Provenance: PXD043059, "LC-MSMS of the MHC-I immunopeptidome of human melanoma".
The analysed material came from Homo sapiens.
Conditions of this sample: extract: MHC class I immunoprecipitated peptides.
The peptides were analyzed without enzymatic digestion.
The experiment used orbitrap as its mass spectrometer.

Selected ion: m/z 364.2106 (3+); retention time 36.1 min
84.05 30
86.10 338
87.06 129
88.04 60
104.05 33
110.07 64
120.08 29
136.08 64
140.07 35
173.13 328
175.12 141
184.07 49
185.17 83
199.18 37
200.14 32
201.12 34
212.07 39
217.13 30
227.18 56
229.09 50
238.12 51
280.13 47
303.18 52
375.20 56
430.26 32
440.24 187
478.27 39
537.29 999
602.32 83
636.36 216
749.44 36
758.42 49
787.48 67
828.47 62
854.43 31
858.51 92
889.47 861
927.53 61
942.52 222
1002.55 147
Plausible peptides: {"NNILVPHQR": 0.99}
Calculated mass: 1089.6043 Da; Precursor error: +5.2 ppm; Explained intensity: 47%; Measured neutral mass: 1089.610 Da; Order taken from the database: none
Matched peaks:
* 84.05 = Imm-Q-NH3
* 86.10 = Imm-L/I
* 87.06 = a1
* 110.07 = Imm-H
* 175.12 = y1
* 199.18 = int. IL-CO
* 212.07 = b2-NH3
* 227.18 = int. IL
* 229.09 = b2
* 303.18 = y2
* 440.24 = y3
* 537.29 = y4
* 636.36 = y5
* 749.44 = y6